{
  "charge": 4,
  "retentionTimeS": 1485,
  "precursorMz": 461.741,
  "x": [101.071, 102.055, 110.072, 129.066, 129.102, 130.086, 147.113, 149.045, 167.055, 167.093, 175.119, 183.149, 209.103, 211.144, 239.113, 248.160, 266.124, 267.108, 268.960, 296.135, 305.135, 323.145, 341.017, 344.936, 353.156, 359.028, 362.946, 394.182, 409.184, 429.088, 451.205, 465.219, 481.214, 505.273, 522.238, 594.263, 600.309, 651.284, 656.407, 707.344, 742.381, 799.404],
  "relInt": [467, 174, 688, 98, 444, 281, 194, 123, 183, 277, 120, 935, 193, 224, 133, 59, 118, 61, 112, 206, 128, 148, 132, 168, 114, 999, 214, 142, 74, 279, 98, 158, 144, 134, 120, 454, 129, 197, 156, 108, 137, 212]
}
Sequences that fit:
- GQHAAEIQPLAQSH(+57.02)ATK (70%)
Ions assigned: 110.072 immonium H, 101.071 immonium Q, 594.263 b(6)+, 129.102 y(1)-H2O+, 130.086 y(1)-NH3+, 799.404 y(7)+, 147.113 y(1)+, 102.055 immonium E, 465.219 b(5)+, 323.145 b(3)+, 481.214 int(AQSH(+57.02)), 394.182 b(4)+, 505.273 y(9)++, 600.309 y(5)+, 305.135 b(3)-H2O+, 353.156 int(SH(+57.02)A), 707.344 b(7)+, 409.184 int(HAAE), 248.160 y(2)+

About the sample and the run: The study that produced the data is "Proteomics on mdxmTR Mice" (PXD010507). Organism: Mus musculus. Label-free proteomics of skeletal muscle from mdxmTR mice, a Duchenne muscular dystrophy model lacking dystrophin and the telomerase RNA component. The proteins had been digested by trypsin. Analysis was carried out on Q Exactive.